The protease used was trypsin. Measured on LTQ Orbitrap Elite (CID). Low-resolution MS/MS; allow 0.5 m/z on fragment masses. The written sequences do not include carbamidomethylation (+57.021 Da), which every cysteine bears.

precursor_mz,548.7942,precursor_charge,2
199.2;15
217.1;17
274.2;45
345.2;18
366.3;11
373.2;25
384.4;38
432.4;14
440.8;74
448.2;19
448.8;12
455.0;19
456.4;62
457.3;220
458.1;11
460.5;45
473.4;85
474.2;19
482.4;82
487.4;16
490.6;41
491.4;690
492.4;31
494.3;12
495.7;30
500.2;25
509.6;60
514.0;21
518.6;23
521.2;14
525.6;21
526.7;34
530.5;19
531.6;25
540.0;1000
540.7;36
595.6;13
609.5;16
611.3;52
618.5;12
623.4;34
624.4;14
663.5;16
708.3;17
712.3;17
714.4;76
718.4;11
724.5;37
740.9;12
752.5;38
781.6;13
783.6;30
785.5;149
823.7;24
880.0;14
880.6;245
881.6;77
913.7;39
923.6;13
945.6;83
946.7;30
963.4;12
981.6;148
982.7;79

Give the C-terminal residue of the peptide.
It is proline (P).

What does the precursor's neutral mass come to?
1095.574 Da, found by subtracting 1.00728 from the m/z and multiplying the difference by 2.

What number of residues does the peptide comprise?
9 residues long.

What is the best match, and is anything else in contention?
LCVLHEKTP
Conf.: 0.99

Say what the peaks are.
y5 = 611.3, b2 = 274.2, b3 = 373.2, b5 = 623.4, b6 = 752.5, b7 = 880.6, b8 = 981.6, b8²⁺ = 491.4, y4-H2O = 456.4, y4-NH3 = 457.3, b8-H2O²⁺ = 482.4, precursor-H2O²⁺ = 540.0, b5 M+1 = 624.4, b7 M+1 = 881.6, b8 M+1 = 982.7

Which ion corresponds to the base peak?
The m/z 540.0 peak is precursor-H2O²⁺, meaning the whole peptide after loss of water.

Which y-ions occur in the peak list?
y5.